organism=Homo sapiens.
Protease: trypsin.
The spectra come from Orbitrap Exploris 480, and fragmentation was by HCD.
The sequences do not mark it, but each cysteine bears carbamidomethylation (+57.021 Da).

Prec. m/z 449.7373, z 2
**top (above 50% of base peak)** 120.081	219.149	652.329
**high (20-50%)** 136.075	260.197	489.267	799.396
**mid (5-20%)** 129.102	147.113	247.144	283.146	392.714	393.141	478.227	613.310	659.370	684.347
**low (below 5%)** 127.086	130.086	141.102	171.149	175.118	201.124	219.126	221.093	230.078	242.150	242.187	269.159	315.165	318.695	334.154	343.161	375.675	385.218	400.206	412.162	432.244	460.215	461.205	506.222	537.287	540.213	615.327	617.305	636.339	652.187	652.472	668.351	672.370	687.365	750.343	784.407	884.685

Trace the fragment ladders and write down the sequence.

Converting the precursor at m/z 449.7373 (2+) to neutral mass gives 897.460 Da.

y series, reading in from the C-terminus, initial value water plus a proton (19.018):
y1 147.113: +128.095 = K
y2 260.197: +113.084 = L/I
y4 432.244: +172.047 = a mass that would fit D + G
y5 489.267: +57.023 = G
y6 652.329: +163.062 = Y
y7 799.396: +147.067 = F
Gap between the last y ion and the whole peptide (MH+): 99.07 = V

Putting the steps together: VFYG<172.047>LK. This is not a full sequence. Read L as L or I.

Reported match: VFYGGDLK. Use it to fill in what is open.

172.047 = GD (calculated 172.048)
Its calculated mass is 897.460 Da, and the precursor gives 897.460.

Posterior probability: 0.99
Identified fragments: 120.081 [imm(F)], 129.102 [y1-18], 130.086 [y1-17], 136.075 [imm(Y)], 147.113 [y1], 219.149 [a2], 221.093 [internal YG], 230.078 [internal GGD], 242.187 [y2-18], 247.144 [b2], 260.197 [y2], 343.161 [internal GGDL], 393.141 [internal YGGD], 400.206 [y7^2], 432.244 [y4], 489.267 [y5], 652.329 [y6], 799.396 [y7]